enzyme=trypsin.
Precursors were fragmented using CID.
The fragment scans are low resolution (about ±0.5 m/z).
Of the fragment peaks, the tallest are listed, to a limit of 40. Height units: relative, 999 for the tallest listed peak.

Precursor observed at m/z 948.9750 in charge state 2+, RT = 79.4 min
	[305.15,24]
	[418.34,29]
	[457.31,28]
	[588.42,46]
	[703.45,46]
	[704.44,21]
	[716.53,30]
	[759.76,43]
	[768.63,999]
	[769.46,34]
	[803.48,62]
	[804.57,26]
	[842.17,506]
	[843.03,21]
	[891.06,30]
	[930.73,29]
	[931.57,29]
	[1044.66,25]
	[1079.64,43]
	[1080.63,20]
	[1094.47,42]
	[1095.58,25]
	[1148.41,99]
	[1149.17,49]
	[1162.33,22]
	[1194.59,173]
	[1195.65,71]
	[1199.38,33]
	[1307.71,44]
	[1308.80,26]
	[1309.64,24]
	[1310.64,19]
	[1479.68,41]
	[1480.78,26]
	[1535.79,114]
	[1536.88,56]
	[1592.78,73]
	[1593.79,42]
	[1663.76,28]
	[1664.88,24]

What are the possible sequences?
1. DVFPMIDEFSQGLIASK [very high]

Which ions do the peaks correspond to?
y14++	768.63
y15++	842.17
y11	1194.59
y14	1535.79
b14	1592.78
y11 isotope	1195.65
y8	803.48
y14 isotope	1536.88
y6	588.42
b6	703.45
y12	1307.71
y10	1079.64
b14 isotope	1593.79
b9	1094.47
b13	1479.68
y7	716.53
y4	418.34
b15	1663.76
y12 isotope	1308.80
y8 isotope	804.57
b13 isotope	1480.78
b9 isotope	1095.58
b11	1309.64
y3	305.15
b6 isotope	704.44
y10 isotope	1080.63
b11 isotope	1310.64

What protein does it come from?
Indolepyruvate oxidoreductase subunit IorA (SAMN02745229_02347, A0A1M5ZJV5, Butyrivibrio fibrisolvens), residues 300 to 316.

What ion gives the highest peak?
The annotation at m/z 768.63 is y14++, which stands for the last 14 residues (PMIDEFSQGLIASK), charge 2+.